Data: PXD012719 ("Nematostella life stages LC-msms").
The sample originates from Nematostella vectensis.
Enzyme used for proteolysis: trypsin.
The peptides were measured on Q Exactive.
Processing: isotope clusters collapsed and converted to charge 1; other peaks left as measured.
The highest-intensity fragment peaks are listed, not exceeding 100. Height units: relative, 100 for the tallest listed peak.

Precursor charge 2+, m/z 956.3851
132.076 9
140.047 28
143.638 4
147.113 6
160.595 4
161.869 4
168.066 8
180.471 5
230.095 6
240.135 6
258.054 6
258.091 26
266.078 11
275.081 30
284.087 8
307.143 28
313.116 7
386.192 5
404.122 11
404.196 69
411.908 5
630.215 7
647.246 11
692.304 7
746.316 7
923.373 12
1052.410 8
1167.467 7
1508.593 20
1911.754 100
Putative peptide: NC(cam)EKDVNEC(cam)ASSNPC(cam)K
Estimated confidence: 99%
Mods: carbamidomethylation on C2, carbamidomethylation on C9 and carbamidomethylation on C15
Molecular formula: C72H118N24O31S3
Mass error: -0.0 ppm
Protein: EGF-like domain-containing protein (NEMVEDRAFT_v1g87929, A7RNQ6)
Protein's organism: Nematostella vectensis
Marked peaks:
parent: 1911.754
y3: 404.196
b2: 275.081
y2: 307.143
internal-PC(cam): 258.091
y8: 923.373
b5: 647.246
b3: 404.122
y9: 1052.410
y6: 692.304
b6: 746.316
b5-NH3: 630.215
y1: 147.113
b2-NH3: 258.054
internal-PC(cam)-CO: 230.095